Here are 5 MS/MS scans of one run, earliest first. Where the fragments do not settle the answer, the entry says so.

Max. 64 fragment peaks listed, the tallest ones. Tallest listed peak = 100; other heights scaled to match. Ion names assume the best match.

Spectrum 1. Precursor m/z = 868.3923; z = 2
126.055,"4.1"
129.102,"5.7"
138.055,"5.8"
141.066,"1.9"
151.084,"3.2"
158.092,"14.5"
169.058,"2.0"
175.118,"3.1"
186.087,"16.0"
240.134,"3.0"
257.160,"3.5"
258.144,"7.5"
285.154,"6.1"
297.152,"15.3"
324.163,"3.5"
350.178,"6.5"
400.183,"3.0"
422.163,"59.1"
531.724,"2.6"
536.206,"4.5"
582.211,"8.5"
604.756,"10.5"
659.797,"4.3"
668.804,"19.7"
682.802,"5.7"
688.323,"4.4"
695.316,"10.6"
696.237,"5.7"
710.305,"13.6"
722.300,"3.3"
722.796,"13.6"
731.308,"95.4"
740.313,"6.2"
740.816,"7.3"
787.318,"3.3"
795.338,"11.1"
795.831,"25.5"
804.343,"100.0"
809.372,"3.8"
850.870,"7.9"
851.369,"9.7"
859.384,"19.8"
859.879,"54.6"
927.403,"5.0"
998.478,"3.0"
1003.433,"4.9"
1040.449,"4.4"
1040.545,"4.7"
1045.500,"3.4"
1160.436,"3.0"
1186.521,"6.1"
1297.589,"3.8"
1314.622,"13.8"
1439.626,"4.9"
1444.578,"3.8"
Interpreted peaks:
m/z 688.32: y6+
m/z 1040.55: y9+ +PRV
m/z 1314.62: y11+ +NC(+57.02)
m/z 186.09: b2+ +NA
m/z 285.15: b3+ +V
m/z 422.16: b4+ +D(+21.98)
m/z 536.21: b5+ +N
m/z 696.24: b6+ +C(+57.02)
m/z 731.31: b13++
m/z 795.34: b14++ +Q
m/z 129.10: y1-H2O+
m/z 258.14: y2-NH3+
m/z 1297.59: y11-NH3+
m/z 169.06: b2-NH3+
m/z 1444.58: b13-NH3+
m/z 722.30: b13-H2O++
m/z 722.80: b13-NH3++
m/z 158.09: a2+
m/z 257.16: a3+
m/z 859.38: p-H2O++
m/z 859.88: p-NH3++
Leading candidate: NAVDNC(+57.02)PRVPNSDQK with a sodium ion in place of a proton (+21.982 Da); the site is not settled - probable, 90%
From protein: Cartilage oligomeric matrix protein (COMP, F6U3D3)
Organism: Equus caballus
Precursor neutral mass: 1734.770 Da

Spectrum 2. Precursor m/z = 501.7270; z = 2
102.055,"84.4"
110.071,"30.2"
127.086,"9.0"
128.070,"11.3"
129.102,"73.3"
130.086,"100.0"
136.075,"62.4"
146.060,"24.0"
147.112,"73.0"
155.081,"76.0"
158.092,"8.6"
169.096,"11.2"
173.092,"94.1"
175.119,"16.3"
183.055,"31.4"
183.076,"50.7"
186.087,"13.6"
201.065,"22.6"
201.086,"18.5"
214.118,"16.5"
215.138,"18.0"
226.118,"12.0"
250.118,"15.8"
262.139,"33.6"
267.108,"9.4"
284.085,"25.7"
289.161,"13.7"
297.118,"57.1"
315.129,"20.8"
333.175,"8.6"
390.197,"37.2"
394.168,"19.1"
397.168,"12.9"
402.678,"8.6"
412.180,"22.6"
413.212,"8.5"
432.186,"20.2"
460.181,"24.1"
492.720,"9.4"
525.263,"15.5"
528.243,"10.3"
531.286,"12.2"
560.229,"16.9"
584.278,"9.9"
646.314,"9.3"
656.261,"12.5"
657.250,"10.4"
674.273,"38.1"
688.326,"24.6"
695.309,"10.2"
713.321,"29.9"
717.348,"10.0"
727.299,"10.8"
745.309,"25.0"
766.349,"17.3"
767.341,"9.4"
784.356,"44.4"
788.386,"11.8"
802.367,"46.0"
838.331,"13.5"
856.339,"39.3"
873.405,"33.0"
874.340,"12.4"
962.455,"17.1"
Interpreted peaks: none
Leading candidate: no confident match
Precursor neutral mass: 1001.439 Da

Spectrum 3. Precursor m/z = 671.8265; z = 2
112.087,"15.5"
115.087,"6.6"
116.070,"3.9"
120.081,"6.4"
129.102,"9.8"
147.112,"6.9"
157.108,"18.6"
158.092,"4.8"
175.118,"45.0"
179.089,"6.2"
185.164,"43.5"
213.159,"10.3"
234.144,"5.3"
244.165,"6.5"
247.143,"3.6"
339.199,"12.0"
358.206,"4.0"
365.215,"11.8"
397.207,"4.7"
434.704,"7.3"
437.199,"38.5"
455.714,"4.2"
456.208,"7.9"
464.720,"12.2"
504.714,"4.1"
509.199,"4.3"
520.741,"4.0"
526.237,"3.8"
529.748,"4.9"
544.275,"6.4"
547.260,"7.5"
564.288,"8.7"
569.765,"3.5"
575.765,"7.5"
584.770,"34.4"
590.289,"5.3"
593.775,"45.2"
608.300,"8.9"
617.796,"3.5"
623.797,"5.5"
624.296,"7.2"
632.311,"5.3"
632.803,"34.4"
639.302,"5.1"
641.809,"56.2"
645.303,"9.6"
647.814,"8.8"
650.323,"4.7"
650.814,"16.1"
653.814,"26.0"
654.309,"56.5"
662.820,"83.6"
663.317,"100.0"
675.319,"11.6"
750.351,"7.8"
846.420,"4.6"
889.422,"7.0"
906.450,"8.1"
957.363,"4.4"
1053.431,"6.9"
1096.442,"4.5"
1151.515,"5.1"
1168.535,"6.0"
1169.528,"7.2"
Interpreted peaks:
m/z 175.12: y1+ +R
m/z 564.29: y4+ +NFQ
m/z 906.45: y7+ +GRE
m/z 213.16: b2+ +VI
m/z 437.20: b4+ +SD(+21.98)
m/z 650.32: b6+ +GR
m/z 520.74: b9++ +ENF
m/z 1168.54: b10+ +Q
m/z 584.77: b10++
m/z 157.11: y1-H2O+
m/z 158.09: y1-NH3+
m/z 547.26: y4-NH3+
m/z 675.32: y5-H2O+
m/z 889.42: y7-NH3+
m/z 632.31: b6-H2O+
m/z 1151.52: b10-NH3+
m/z 575.77: b10-H2O++
m/z 185.16: a2+
m/z 662.82: p-H2O++
m/z 663.32: p-NH3++
m/z 112.09: imm R-NH3
m/z 120.08: imm F
m/z 1169.53: b10+ M+1
Leading candidate: VISDGRENFQR plus a sodium ion in place of a proton (+21.982 Da), site not determined - probable, 90%
Precursor neutral mass: 1341.638 Da

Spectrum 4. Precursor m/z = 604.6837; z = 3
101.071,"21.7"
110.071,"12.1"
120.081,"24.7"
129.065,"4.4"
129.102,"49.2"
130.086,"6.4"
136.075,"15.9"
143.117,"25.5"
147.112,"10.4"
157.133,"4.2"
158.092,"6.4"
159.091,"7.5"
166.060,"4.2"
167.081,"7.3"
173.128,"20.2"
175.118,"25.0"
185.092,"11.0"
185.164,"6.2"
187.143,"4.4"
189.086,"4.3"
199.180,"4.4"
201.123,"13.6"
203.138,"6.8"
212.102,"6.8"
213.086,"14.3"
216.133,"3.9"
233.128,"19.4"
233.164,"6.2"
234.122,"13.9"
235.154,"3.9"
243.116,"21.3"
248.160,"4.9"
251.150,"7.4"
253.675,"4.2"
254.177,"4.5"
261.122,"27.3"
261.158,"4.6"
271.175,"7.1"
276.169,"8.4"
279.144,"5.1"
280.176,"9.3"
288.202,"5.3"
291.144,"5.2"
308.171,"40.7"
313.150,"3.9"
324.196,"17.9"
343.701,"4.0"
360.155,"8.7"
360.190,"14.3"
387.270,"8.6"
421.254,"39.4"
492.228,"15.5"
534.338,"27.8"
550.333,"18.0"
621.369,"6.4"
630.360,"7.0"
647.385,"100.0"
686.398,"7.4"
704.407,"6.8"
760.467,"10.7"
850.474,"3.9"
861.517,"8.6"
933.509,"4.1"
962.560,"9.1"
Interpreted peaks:
m/z 175.12: y1+ +R
m/z 288.20: y2+ +L
m/z 387.27: y3+ +V
m/z 550.33: y4+ +Y
m/z 647.39: y5+ +P
m/z 324.20: y5++
m/z 760.47: y6+ +I
m/z 861.52: y7+ +T
m/z 962.56: y8+ +T
m/z 308.17: b2+ +(+57.02)-IH
m/z 421.25: b3+ +L
m/z 534.34: b4+ +I
m/z 621.37: b5+ +S
m/z 850.47: b7+ +TQ
m/z 158.09: y1-NH3+
m/z 271.18: y2-NH3+
m/z 630.36: y5-NH3+
m/z 704.41: b6-H2O+
m/z 933.51: b8-H2O+
m/z 143.12: a1+
m/z 280.18: a2+
m/z 173.13: internal-IS-CO
m/z 189.09: internal-ST
m/z 201.12: internal-IS
m/z 233.13: internal-PY-CO
m/z 251.15: internal-HL
m/z 261.12: internal-PY
m/z 360.19: internal-PYV
m/z 101.07: imm Q
m/z 110.07: imm H
m/z 136.08: imm Y
Leading candidate: (+57.02)-IHLISTQTTIPYVLR - likely, 65%; or IH(+57.02)LISTQTTIPYVLR - unlikely, 10%
Too few site-determining ions to place the modification firmly.
Precursor neutral mass: 1811.029 Da

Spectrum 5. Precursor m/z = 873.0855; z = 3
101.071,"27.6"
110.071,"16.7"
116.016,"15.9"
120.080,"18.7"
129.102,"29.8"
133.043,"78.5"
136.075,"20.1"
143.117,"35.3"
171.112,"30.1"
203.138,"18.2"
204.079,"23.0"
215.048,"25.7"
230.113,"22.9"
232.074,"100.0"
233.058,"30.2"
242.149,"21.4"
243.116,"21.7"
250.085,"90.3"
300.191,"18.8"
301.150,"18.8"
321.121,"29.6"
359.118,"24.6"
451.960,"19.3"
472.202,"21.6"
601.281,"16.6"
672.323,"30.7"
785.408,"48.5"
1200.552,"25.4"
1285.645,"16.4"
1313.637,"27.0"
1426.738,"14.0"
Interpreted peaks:
m/z 250.09: y2+ +C(+57.02)A
m/z 321.12: y3+ +A
m/z 171.11: b2+ +AV
m/z 672.32: b6+
m/z 785.41: b7+ +I
m/z 1200.55: b11+
m/z 1313.64: b12+ +L
m/z 1426.74: b13+ +L
m/z 232.07: y2-H2O+
m/z 143.12: a2+
m/z 1285.65: a12+
m/z 242.15: internal-AVA
m/z 301.15: internal-TQA
m/z 359.12: internal-QDD
m/z 472.20: internal-LQDD
m/z 101.07: imm Q
m/z 133.04: imm C(cam)
Leading candidate: AVNAC(+57.02)RIPC(+57.02)SALLQDDITQAVAC(+57.02)A - probable, 90%
Mods: carbamidomethylation on C5, carbamidomethylation on C9 and carbamidomethylation on C23
Calculated mass: 2616.2458 Da
From protein: lysozyme (LYZ, F7CU94)
Organism: Equus caballus
Precursor neutral mass: 2616.235 Da

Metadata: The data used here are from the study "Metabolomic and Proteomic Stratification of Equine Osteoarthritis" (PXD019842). Sample organism: Equus caballus. The sample: material: synovial fluid; extract: ProteoMiner depleted. The proteins underwent trypsin digestion. The measurements were made on Q Exactive.